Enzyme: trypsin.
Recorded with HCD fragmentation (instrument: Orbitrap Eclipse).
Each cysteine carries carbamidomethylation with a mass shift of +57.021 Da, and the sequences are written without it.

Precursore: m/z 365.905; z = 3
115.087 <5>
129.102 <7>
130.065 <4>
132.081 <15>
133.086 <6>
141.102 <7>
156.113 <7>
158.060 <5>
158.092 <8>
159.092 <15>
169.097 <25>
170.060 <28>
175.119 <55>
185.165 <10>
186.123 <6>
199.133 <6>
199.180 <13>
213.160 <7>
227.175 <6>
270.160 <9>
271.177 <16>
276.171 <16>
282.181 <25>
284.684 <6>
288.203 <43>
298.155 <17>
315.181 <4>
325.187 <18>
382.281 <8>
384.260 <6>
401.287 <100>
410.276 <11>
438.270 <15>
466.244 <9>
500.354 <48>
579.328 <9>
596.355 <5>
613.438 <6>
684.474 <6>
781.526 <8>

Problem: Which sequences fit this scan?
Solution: WKPALVLLR
Confidence: 0.99

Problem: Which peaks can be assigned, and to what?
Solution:
* 175.119 = y1
* 288.203 = y2
* 401.287 = y3
* 500.354 = y4
* 613.438 = y5
* 684.474 = y6
* 781.526 = y7
* 315.181 = b2
* 158.092 = b2^2+
* 596.355 = b5
* 271.177 = y2-NH3
* 384.260 = y3-NH3
* 298.155 = b2-NH3
* 466.244 = b4-NH3
* 579.328 = b5-NH3
* 141.102 = internal-PA-CO
* 169.097 = internal-PA
* 185.165 = internal-LV-CO
* 199.180 = internal-LL-CO
* 213.160 = internal-LV
* 227.175 = internal-LL
* 282.181 = internal-PAL
* 410.276 = internal-KPAL
* 159.092 = immonium W